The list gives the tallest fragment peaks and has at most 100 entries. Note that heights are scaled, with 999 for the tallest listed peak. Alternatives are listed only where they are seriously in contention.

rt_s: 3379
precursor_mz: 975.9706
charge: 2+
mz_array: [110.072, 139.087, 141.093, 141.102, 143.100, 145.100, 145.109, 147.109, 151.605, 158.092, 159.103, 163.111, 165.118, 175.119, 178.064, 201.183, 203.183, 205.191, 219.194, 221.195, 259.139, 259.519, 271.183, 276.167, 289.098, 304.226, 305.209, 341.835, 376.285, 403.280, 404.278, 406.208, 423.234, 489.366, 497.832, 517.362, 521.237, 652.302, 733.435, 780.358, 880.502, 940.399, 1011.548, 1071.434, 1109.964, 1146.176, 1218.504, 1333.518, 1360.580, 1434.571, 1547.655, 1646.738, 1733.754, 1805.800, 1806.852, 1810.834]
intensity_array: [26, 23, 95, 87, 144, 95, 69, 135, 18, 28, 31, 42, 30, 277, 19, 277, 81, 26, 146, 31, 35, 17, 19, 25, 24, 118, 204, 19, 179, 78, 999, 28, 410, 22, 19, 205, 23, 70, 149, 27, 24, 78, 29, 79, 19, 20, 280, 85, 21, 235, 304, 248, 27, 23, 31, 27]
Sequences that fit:
1. [iTRAQ8plex]-VITDFMC[Carbamidomethyl]QGGDFTR - very high
Calculated mass: 1949.9282 Da; Error: -0.8 ppm; Share of listed intensity explained: 65%; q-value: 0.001; Protein: Peptidyl-prolyl cis-trans isomerase (PMIC02512_LOCUS1744, A0A7S2TDC3); Measured neutral mass: 1949.927 Da
Interpreted peaks: 158.092 y1-NH3, 175.119 y1, 259.139 y2-NH3, 276.167 y2, 289.098 int. C[Carbamidomethyl]Q, 305.209 tag ion, 376.285 a1, 404.278 b1, 406.208 y3-NH3, 423.234 y3, 489.366 a2, 517.362 b2, 521.237 y4-NH3, 652.302 y6, 733.435 b4, 780.358 y7, 880.502 b5, 940.399 y8, 1011.548 b6, 1071.434 y9, 1218.504 y10, 1333.518 y11, 1434.571 y12, 1547.655 y13

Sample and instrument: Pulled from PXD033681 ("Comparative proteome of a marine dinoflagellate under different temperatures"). In terms of species, the sample is from Prorocentrum donghaiense. Trizol protein extraction, reduction/alkylation, trypsin digestion, C18 desalting, iTRAQ 8-plex labelling, high-pH reversed-phase fractionation, nano-LC-MS/MS on a Q Exactive. Conditions of this sample: material: cells; medium: K medium in filtered seawater (30 psu); itraq mix: 19, 22, 25 and 28 °C, two biological replicates each. Enzyme: trypsin. Instrument: Q Exactive (fragmentation by HCD).